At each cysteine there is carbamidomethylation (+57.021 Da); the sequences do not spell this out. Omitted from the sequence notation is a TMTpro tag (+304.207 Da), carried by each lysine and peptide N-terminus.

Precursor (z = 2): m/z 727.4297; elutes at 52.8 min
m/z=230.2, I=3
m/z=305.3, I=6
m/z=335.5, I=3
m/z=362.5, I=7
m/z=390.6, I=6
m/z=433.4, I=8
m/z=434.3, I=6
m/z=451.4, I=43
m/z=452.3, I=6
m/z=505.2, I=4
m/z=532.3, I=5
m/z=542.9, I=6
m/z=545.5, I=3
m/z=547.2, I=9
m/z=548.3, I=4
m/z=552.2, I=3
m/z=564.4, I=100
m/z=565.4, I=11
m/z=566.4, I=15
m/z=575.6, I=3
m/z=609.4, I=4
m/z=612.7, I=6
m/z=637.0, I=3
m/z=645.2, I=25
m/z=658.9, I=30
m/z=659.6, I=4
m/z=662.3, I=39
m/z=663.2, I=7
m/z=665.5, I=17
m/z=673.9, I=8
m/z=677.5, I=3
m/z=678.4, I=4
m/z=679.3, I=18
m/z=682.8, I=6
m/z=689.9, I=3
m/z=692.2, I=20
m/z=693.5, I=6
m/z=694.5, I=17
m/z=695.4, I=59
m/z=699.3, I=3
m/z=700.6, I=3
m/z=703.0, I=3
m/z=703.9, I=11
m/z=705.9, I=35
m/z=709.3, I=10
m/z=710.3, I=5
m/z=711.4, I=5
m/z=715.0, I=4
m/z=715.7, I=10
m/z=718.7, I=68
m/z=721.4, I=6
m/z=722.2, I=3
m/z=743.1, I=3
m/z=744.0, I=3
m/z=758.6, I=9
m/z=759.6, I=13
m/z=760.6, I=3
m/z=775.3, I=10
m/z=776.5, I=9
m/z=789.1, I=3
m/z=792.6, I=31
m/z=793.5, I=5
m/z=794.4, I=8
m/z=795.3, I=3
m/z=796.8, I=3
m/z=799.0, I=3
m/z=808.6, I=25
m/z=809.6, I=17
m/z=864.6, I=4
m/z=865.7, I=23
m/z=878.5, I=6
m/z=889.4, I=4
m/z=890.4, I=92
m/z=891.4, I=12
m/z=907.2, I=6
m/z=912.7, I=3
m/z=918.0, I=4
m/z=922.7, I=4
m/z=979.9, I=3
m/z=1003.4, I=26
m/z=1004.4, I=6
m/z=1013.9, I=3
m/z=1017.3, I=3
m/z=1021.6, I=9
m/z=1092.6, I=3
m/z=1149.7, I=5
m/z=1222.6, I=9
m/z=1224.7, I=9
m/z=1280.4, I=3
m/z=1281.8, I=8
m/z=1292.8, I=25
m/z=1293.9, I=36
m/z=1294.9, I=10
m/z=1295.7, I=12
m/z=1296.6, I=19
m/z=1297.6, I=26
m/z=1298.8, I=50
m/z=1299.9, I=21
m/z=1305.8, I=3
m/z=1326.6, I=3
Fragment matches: y1 +K (451.4), y2 +I (564.4), y3 +D (679.3), y4 +L (792.6), y6 +ND (1021.6), y7 +A (1092.6), b3 +GAN (547.2), b4 +D (662.3), b5 +L (775.3), b6 +D (890.4), b7 +I (1003.4), b4-NH3 (645.2), b2 or y1-H2O (433.4), prec-H2O++ (718.7), y1 isotope (452.3), b3 isotope (548.3), y2 isotope (565.4), b4 isotope (663.2), y4 isotope (793.5), b6 isotope (891.4), b7 isotope (1004.4)
Candidate sequences: {"GANDLDIK": "almost certain, 99%"}
Modifications: only the fixed ones | Chemical formula: C51[13C]14H110N12[15N]4O20 | Calculated monoisotopic mass: 1452.8433 Da | Error: +1.0 ppm | Share of listed intensity explained: 41% | Order not fixed by the main ion series: none

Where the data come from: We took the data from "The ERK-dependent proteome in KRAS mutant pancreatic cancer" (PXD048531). In terms of species, the sample is from Homo sapiens. The sample: material: cultured cells; health: pancreatic ductal adenocarcinoma (KRAS mutant); extract: total peptides (global proteome); multiplexed conditions: SCH772984 1 uM vs vehicle (DMSO), 1 h and 24 h; fraction: 16. Digest: trypsin. Spectra were recorded on Orbitrap Fusion Lumos using CID fragmentation. Fragment masses are of low resolution, good to about 0.5 m/z.